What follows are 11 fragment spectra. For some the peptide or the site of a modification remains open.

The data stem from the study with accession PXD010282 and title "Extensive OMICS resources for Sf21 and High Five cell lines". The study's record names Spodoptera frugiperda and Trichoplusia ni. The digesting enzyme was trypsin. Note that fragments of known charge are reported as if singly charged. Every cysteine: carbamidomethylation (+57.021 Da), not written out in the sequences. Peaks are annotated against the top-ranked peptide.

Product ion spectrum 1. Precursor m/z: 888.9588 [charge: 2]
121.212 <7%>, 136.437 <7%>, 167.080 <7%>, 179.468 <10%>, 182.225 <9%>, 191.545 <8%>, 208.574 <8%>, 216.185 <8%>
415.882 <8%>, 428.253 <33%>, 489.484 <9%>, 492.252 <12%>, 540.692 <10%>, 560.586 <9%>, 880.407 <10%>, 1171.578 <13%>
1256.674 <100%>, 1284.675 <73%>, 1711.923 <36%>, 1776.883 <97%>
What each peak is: nothing assigned
Proposed peptides: none found

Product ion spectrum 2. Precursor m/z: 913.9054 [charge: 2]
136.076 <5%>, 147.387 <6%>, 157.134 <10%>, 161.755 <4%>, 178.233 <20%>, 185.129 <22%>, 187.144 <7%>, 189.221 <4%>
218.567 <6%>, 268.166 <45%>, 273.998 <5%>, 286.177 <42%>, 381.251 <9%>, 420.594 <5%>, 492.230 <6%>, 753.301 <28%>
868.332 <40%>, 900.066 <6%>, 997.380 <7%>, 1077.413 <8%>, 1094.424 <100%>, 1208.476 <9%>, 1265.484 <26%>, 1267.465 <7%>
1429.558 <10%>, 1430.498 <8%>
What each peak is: nothing assigned
Proposed peptides: no peptide assigned

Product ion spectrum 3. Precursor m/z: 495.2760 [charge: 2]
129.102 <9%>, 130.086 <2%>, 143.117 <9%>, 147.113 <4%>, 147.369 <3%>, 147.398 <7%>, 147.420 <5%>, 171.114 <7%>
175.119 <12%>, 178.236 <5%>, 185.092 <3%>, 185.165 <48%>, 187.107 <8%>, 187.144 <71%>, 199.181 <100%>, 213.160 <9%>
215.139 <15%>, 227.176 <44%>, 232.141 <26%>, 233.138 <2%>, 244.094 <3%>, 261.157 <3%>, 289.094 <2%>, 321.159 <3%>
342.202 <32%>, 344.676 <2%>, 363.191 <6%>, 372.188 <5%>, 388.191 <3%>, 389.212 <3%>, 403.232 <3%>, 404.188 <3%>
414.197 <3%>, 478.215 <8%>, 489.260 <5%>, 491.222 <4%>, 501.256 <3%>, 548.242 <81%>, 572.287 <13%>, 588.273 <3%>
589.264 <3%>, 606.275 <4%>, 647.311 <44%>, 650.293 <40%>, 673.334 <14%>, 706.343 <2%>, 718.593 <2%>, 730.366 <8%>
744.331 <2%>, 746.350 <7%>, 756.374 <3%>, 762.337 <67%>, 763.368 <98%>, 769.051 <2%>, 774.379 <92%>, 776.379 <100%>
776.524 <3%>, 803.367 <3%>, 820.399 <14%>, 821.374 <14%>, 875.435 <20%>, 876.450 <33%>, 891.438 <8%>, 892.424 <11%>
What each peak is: y1 +K (147.113), y2 +N (261.157), y3 +Q (389.212), y5 +TC (650.293), y6 +L (763.368), y7 +L (876.450), b2 +LL (227.176), y1-H2O (129.102), y1-NH3 (130.086), y3-NH3 (372.188), y6-NH3 (746.350), a2 (199.181)
Proposed peptides:
* LLLTCQNK, 85%
Formula: C42H76N12O13S
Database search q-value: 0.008
Source protein: Nidogen-1 isoform X1 (LOC113497286, A0A7E5VWB2)
Order taken from the database: T4-C5

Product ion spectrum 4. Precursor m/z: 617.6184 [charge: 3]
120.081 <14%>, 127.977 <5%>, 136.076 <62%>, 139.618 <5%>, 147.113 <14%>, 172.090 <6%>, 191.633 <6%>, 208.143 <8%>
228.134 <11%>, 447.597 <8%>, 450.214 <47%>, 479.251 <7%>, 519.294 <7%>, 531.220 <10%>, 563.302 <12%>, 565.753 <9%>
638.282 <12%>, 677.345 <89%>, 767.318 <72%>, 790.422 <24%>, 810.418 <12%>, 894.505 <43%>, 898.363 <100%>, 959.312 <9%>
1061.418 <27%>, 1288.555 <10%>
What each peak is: y1 +K (147.113), y9 (1061.418), y9^2+ (531.220), y12 +GLG (1288.555), b5 (563.302), b8 +GLG (790.422)
Proposed peptides:
* QPIHSGLGDTHSCANEK, 30%

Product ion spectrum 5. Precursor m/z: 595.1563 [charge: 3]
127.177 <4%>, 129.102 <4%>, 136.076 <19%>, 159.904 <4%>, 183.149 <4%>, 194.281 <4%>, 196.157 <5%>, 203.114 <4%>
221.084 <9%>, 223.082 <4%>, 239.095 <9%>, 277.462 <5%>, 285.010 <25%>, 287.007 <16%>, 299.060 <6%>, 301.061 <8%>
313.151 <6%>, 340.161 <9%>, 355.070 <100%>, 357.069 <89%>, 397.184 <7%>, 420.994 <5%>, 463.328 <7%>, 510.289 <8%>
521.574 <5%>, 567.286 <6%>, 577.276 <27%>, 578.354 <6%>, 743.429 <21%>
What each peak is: nothing assigned
Proposed peptides: unassigned

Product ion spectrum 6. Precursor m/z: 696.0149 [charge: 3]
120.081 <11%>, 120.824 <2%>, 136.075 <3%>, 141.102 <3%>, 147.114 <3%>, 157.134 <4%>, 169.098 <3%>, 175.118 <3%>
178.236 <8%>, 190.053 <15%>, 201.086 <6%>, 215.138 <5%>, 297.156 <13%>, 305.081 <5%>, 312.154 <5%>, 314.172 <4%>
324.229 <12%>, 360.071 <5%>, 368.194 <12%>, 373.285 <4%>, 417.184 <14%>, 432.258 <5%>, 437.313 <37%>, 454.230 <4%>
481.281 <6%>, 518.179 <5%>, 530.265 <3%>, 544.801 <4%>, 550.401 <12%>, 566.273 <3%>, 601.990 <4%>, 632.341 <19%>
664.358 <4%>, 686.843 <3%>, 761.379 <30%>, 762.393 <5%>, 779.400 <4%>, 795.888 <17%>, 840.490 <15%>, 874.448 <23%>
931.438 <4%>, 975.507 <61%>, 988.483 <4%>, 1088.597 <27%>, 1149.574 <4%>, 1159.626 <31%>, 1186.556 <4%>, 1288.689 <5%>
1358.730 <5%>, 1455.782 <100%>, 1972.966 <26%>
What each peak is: nothing assigned
Proposed peptides: no confident match

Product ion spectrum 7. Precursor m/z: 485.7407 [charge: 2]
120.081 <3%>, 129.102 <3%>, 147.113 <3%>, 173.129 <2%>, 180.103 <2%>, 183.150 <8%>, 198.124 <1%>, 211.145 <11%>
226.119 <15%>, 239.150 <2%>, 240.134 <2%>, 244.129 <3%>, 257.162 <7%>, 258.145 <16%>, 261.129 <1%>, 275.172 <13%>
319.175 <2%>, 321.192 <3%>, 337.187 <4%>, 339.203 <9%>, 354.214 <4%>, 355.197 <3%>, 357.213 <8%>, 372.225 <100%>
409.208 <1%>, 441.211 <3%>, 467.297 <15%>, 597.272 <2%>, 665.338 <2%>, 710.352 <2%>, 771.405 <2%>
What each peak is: nothing assigned
Proposed peptides: none found

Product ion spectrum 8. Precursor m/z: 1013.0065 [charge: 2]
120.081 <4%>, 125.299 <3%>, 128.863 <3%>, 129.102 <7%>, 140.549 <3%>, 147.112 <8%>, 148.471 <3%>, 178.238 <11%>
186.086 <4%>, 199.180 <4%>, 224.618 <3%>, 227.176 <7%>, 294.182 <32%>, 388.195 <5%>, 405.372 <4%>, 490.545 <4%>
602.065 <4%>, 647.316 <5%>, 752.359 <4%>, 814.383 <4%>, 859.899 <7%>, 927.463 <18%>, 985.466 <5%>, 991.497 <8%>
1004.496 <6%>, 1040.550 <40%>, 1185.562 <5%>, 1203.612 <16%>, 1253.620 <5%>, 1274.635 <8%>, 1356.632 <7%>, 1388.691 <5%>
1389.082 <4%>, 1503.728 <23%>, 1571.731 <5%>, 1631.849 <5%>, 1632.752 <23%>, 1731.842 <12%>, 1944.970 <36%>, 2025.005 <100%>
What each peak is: nothing assigned
Proposed peptides: unassigned

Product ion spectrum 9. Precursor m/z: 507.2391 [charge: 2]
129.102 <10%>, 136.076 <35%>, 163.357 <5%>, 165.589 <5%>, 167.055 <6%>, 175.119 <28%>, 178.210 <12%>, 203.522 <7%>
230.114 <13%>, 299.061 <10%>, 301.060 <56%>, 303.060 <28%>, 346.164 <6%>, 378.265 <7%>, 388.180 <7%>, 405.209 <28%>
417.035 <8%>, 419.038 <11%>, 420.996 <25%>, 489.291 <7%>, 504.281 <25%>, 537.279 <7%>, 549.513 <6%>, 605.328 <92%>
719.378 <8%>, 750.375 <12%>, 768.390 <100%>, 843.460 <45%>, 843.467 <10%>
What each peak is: y1 +R (175.119), y3 +TE (405.209), y4 +V (504.281), y5 +T (605.328), y6 +Y (768.390), y3-NH3 (388.180), y6-H2O (750.375), immonium Y (136.076)
Proposed peptides:
* GGMYTVTER, 95%
Formula: C42H68N12O15S
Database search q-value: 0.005
Source protein: RING-type E3 ubiquitin transferase (LOC113508705, A0A7E5X502)
Order taken from the database: G1-M3, T7-E8

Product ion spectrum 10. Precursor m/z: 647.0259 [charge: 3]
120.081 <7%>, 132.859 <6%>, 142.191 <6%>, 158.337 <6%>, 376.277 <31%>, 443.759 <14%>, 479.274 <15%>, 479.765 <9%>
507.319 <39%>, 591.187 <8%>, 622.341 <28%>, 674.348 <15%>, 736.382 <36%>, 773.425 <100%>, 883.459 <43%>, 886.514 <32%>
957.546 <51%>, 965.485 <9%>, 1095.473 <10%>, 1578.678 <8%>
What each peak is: y7 (773.425), y8 +L (886.514), y8^2+ (443.759)
Proposed peptides:
* KPEHREYLLATARQAR, 45%

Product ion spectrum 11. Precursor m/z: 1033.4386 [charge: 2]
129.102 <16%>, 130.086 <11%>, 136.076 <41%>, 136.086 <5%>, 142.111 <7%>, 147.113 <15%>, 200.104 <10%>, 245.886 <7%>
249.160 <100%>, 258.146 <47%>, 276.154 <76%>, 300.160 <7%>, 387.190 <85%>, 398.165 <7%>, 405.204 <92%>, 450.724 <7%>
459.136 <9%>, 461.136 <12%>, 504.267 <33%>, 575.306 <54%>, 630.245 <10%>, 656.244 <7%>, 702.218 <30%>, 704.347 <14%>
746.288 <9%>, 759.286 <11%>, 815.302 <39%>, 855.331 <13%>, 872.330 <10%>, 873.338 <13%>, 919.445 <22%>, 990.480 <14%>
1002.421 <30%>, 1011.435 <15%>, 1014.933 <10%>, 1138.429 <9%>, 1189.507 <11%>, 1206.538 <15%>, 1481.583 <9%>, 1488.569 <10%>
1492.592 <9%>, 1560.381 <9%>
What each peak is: nothing assigned
Proposed peptides: unassigned